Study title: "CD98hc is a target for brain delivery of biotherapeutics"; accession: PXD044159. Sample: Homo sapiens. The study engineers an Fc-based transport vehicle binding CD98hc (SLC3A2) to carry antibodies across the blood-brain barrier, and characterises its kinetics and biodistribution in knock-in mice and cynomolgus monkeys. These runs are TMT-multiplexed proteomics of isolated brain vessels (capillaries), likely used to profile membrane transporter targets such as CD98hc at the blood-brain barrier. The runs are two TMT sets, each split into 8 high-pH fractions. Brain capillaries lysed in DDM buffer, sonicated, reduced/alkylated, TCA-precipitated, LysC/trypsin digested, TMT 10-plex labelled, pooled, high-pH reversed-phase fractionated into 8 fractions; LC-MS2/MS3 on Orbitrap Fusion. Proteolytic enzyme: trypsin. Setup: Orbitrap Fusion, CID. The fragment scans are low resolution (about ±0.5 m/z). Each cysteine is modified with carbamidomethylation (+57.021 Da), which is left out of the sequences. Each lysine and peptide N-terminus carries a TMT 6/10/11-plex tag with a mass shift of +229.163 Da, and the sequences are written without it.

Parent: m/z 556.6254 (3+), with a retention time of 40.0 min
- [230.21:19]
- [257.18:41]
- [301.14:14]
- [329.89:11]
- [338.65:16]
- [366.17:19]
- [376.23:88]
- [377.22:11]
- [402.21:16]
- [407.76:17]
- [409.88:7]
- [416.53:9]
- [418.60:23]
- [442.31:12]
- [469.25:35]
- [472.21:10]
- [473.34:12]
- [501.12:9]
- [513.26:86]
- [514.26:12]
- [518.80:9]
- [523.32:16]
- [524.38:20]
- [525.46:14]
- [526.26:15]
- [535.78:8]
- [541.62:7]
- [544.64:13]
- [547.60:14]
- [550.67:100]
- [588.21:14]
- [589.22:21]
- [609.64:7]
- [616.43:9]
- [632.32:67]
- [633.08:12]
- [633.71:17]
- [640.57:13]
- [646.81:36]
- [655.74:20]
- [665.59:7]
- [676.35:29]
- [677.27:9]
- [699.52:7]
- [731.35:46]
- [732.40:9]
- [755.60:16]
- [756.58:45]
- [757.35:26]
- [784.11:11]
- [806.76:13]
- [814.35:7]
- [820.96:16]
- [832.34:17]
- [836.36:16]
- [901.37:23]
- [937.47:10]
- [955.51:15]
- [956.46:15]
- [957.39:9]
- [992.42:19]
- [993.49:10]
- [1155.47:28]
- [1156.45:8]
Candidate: GDVMVTCYHK
Conf.: 99%
Mass error: -2.0 ppm
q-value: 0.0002
Organism: Homo sapiens
Precursor neutral mass: 1666.854 Da
Stretches of unproven order: G1-D2, V3-M4
Peak annotations:
- [230.21:19] unknown
- [257.18:41] y2^2
- [301.14:14] unknown
- [329.89:11] unknown
- [338.65:16] y3^2
- [366.17:19] b5^2
- [376.23:88] y1
- [377.22:11] y1 13C
- [402.21:16] b2
- [407.76:17] b6-18^2
- [409.88:7] unknown
- [416.53:9] unknown
- [418.60:23] unknown
- [442.31:12] unknown
- [469.25:35] y5^2
- [472.21:10] unknown
- [473.34:12] a3
- [501.12:9] unknown
- [513.26:86] y2
- [514.26:12] y2 13C
- [518.80:9] y6^2
- [523.32:16] unknown
- [524.38:20] unknown
- [525.46:14] unknown
- [526.26:15] unknown
- [535.78:8] unknown
- [541.62:7] unknown
- [544.64:13] unknown
- [547.60:14] unknown
- [550.67:100] prec-18^3
- [588.21:14] unknown
- [589.22:21] unknown
- [609.64:7] unknown
- [616.43:9] unknown
- [632.32:67] b4
- [633.08:12] unknown
- [633.71:17] y8^2
- [640.57:13] unknown
- [646.81:36] b9^2
- [655.74:20] unknown
- [665.59:7] unknown
- [676.35:29] y3
- [677.27:9] y3 13C
- [699.52:7] unknown
- [731.35:46] b5
- [732.40:9] b5 13C
- [755.60:16] unknown
- [756.58:45] unknown
- [757.35:26] unknown
- [784.11:11] unknown
- [806.76:13] unknown
- [814.35:7] b6-18
- [820.96:16] unknown
- [832.34:17] b6
- [836.36:16] y4
- [901.37:23] unknown
- [937.47:10] y5
- [955.51:15] unknown
- [956.46:15] unknown
- [957.39:9] unknown
- [992.42:19] b7
- [993.49:10] b7 13C
- [1155.47:28] b8
- [1156.45:8] b8 13C